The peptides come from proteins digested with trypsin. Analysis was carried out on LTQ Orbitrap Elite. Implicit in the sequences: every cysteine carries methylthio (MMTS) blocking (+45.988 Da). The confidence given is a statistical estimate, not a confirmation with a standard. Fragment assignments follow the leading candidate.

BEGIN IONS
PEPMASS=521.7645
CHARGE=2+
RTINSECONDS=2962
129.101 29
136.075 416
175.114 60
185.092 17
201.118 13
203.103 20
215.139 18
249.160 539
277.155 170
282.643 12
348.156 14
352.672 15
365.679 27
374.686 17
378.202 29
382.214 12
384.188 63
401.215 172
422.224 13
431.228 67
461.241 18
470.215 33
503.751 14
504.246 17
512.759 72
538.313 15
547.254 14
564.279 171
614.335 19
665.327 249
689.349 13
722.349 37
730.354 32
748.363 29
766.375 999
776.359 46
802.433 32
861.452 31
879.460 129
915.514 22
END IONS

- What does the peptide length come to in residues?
  Residue count: 8.

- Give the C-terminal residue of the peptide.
  Arginine [R].

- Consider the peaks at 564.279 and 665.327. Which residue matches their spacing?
  The gap amounts to 101.048; the matching residue is threonine (T) at residue mass 101.048.

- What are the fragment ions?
  401.215  y3
564.279  y4
282.643  y4^2+
665.327  y5
766.375  y6
879.460  y7
277.155  b2
378.202  b3
384.188  y3-17
547.254  y4-17
748.363  y6-18
374.686  y6-18^2+
861.452  y7-18
431.228  y7-18^2+
461.241  b4-18
249.160  a2
512.759  precursor-18^2+
185.092  TT-18 internal
203.103  TT internal
215.139  LT internal
136.075  immonium Y

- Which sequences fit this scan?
  YLTTYPER, 99%

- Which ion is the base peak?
  The peak at m/z 766.375 is assigned to y6, which represents the last 6 residues (TTYPER), charge 1+.